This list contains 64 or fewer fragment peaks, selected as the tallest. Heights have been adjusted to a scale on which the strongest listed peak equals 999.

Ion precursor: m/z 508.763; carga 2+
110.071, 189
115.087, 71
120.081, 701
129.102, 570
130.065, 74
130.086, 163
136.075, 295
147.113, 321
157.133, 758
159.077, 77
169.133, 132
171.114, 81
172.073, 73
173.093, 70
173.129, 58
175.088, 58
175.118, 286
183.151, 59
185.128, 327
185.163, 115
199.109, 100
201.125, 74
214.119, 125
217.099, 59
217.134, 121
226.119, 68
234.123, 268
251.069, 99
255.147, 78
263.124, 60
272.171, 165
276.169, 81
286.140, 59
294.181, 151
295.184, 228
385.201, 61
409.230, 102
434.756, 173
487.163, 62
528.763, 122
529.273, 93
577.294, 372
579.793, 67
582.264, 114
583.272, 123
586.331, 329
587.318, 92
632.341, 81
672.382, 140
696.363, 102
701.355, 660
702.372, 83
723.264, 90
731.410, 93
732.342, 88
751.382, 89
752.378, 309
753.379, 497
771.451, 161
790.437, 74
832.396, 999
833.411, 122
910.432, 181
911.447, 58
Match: ALMDSNLPR
Reliability: 99%
Elemental formula: C42H73N13O14S | Calculated monoisotopic mass: 1015.5121 Da | Intensity explained: 31% | Cleavages seen: 5 of 8 | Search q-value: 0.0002 | Measured neutral mass: 1015.511 Da
Ions assigned: y7 at 832.396; a2 at 157.133; y6 at 701.355; y5 at 586.331; b2 at 185.128; y1 at 175.118; y2 at 272.171; y2-NH3 at 255.147

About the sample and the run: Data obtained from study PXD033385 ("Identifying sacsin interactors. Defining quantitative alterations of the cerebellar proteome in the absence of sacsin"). Species listed for the study: Homo sapiens and Mus musculus. The study asks what sacsin, the protein lost in the neurodegenerative ataxia ARSACS, does in neurons. Endogenous sacsin was immunoprecipitated from SH-SY5Y cells differentiated into neurons, with SACS knockout cells as the negative control, to find its interactors. Label-free proteomics compared cerebella of 5-month-old Sacs knockout and wild-type mice (3 each, each injected twice). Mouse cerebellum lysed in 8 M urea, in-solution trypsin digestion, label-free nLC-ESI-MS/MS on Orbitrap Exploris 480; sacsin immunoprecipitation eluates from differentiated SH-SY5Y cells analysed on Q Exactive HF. Conditions of this sample: strain: C57BL/6; material: cerebellum; genotype: wild type; extract: whole tissue lysate (8 M urea); method: Orbitrap Exploris 480. Proteolytic enzyme: trypsin. Acquired with HCD fragmentation.